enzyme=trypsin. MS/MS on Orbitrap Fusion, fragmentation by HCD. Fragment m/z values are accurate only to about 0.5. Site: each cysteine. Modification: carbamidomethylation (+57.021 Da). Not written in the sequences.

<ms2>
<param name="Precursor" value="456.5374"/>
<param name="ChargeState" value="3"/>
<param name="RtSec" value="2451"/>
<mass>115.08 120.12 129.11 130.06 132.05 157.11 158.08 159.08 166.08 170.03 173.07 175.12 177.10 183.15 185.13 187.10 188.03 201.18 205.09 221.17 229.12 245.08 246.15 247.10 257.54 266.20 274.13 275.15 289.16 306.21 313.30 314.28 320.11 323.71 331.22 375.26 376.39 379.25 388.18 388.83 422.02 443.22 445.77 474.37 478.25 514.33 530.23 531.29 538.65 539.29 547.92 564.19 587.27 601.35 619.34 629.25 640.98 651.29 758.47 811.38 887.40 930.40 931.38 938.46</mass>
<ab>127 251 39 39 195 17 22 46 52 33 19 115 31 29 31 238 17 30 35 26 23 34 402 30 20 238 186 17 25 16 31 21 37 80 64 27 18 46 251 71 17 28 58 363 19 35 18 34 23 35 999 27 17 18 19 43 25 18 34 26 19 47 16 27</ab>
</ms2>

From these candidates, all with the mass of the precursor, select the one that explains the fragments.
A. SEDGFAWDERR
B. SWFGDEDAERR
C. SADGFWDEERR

Selected: B, SWFGDEDAERR. Matched b and y fragment ions: 5 for A, 13 for B and 9 for C.

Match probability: 99%
Annotated peaks: 547.92 y_9^2; 246.15 a_2; 474.37 y_8^2; 120.12 F immonium; 388.18 y_6^2; 266.20 y_4^2; 274.13 b_2; 175.12 y_1; 323.71 y_5^2; 331.22 y_2; 159.08 W immonium; 514.33 y_4-NH3; 531.29 y_4; 313.30 y_2-H2O; 443.22 y_3-NH3; 640.98 y_10^2; 158.08 y_1-NH3